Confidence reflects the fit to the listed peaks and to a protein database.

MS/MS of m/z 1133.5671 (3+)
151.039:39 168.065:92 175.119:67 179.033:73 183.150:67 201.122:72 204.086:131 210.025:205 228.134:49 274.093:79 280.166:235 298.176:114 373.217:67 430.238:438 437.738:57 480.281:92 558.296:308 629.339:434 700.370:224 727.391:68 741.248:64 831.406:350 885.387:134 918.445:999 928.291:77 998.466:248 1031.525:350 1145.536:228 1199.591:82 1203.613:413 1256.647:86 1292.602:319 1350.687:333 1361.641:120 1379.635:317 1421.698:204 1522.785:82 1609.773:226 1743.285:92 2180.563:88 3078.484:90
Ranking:
1) IAGYHDNNIFFSPLSISTAFATLSMAAQGPTR - 99%
Modified residues: none; Monoisotopic mass: 3397.6765 Da; Precursor mass error: +0.9 ppm; Explained intensity: 81%; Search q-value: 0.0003; Source protein: Protein Z-dependent protease inhibitor isoform X1 (LOC106596263, A0A1S3QUH2); Protein positions: 48-79; Taxon: Salmo salar; Measured neutral mass: 3397.679 Da
Labelled peaks:
151.039 39 ?
168.065 92 ?
175.119 67 y(1)
179.033 73 ?
183.150 67 ?
201.122 72 internal LS
204.086 131 ?
210.025 205 ?
228.134 49 internal NI
274.093 79 ?
280.166 235 internal SPL-H2O
298.176 114 internal SPL
373.217 67 y(3)
430.238 438 y(4)
437.738 57 ?
480.281 92 ?
558.296 308 y(5)
629.339 434 y(6)
700.370 224 y(7)
727.391 68 ?
741.248 64 ?
831.406 350 y(8)
885.387 134 b(8)
918.445 999 y(9)
928.291 77 ?
998.466 248 b(9)
1031.525 350 y(10)
1145.536 228 b(10)
1199.591 82 ?
1203.613 413 y(12)
1256.647 86 ?
1292.602 319 b(11)
1350.687 333 y(13)
1361.641 120 b(12)-H2O
1379.635 317 b(12)
1421.698 204 y(14)
1522.785 82 y(15)
1609.773 226 y(16)
1743.285 92 ?
2180.563 88 ?
3078.484 90 ?

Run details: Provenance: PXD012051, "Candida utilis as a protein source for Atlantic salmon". The sample was sourced from Salmo salar. Proteins were digested with trypsin. Data were collected on Q Exactive.